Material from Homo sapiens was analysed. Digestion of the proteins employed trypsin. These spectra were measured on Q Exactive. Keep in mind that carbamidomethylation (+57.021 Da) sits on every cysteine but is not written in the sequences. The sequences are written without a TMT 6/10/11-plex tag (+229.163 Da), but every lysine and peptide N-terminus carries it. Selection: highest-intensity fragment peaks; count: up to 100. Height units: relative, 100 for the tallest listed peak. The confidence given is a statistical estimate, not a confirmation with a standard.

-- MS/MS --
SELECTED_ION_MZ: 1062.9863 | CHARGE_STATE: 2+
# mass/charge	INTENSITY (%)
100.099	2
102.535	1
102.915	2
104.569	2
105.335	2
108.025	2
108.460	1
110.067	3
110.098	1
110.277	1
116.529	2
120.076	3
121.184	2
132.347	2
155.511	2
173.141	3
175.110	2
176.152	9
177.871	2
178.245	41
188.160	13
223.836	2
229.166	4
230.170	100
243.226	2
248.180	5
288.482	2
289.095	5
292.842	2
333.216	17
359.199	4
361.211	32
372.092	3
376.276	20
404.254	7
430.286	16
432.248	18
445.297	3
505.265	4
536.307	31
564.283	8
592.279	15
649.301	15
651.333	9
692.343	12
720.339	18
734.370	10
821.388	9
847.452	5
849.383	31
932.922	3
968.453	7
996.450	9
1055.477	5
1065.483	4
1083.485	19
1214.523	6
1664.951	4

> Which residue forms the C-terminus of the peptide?
Lysine (K).

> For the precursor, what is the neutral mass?
2123.958 Da; that is (m/z − 1.00728) times 2.

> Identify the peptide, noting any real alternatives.
- MACGAEFSMIM(ox)DCK: 95%

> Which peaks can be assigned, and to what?
230.170 is intact tag | 361.211 is b1 | 536.307 is y2 | 849.383 is b6 | 376.276 is y1 | 1083.485 is b8 | 720.339 is b5 | 432.248 is b2 | 333.216 is a1 | 592.279 is b3 | 649.301 is b4 | 692.343 is a5 | 734.370 is y4-64 | 651.333 is y3 | 996.450 is b7 | 821.388 is a6 | 564.283 is a3 | 404.254 is a2 | 968.453 is a7 | 1214.523 is b9 | 847.452 is y5-64 | 289.095 is ACG internal

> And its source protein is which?
Protein RCC2 (RCC2, Q9P258), residues 259 to 272.